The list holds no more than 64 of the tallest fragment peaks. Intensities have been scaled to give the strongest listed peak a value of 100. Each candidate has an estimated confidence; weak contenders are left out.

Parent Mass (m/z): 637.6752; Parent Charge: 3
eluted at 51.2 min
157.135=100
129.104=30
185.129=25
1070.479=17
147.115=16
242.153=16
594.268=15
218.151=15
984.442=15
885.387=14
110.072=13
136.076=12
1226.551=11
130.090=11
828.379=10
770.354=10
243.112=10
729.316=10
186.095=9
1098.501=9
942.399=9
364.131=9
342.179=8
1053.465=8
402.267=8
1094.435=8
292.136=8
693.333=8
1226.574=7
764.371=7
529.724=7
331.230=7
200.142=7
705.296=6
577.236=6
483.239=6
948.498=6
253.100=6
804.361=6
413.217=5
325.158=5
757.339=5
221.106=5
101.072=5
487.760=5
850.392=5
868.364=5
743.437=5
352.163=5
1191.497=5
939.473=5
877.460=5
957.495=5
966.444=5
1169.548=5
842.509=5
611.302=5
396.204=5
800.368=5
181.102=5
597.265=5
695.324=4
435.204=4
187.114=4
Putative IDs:
1. AIGVGQYQHDVNQVALAK | very likely
PTMs: none
Molecular formula: C84H135N25O26
Calculated mass: 1910.0010 Da
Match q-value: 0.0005
Protein: Predicted RNA binding protein, contains S1 domain (Cgl2043, Q8NNY4)
Residues: 455-472
Residues the ladder does not order: A1-I2, V4-D10, N12-V14
Fragment ions: 101.07 immonium Q; 110.07 immonium H; 129.10 y1-H2O; 136.08 immonium Y; 147.12 y1; 157.14 a2; 185.13 b2; 200.14 y2-H2O; 218.15 y2; 242.15 b3; 331.23 y3; 342.18 internal VNQ; 352.16 internal HDV; 402.27 y4; 413.22 internal NQVA; 743.44 y7; 842.51 y8

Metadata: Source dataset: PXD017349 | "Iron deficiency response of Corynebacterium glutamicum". Sample source (organism): Corynebacterium glutamicum ATCC 13032. Sample details: strain: ATCC 13032; genotype: wild type; material: cells; medium: glucose minimal medium; time: late exponential phase; treatment: regular iron; dose: 36 µM iron. The protease here was trypsin. Data were collected on TripleTOF 6600.